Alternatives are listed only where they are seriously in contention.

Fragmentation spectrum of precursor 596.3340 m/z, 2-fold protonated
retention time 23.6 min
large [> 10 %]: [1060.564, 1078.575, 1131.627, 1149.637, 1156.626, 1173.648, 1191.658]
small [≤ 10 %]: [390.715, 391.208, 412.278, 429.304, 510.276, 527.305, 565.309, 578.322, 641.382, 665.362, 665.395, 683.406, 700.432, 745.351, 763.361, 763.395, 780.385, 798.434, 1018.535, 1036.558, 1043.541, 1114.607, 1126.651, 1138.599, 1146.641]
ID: RVRDRDVYL - 90%
Mods: none
Calculated mass: 1190.6520 Da
Precursor error: +1.2 ppm
Share of listed intensity explained: 44%
Measured neutral mass: 1190.653 Da
Residues whose order the peaks leave open: R1-R3, V7-Y8
Ion assignments: b6-H2O^2 at 390.715; b6-NH3^2 at 391.208; b3 at 412.278; b4-NH3 at 510.276; b4 at 527.305; y5 at 665.362; b5-H2O at 665.395; b5 at 683.406; y6-NH3 at 763.361; y6 at 780.385; b6 at 798.434; y8-NH3 at 1018.535; b8-NH3 at 1043.541; b8 at 1060.564; parent at 1191.658

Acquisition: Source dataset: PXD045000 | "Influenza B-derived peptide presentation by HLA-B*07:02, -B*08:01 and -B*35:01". This sample is of Homo sapiens origin. Experimental condition: strain: C1R.B*07:02; material: B-lymphoblastoid cells; genotype: transfected with HLA-B*07:02; treatment: uninfected; extract: HLA class I peptides immunopurified with W6/32 antibody; fraction: pool 4. These are peptides measured without any protease digest. Data were collected on Q Exactive.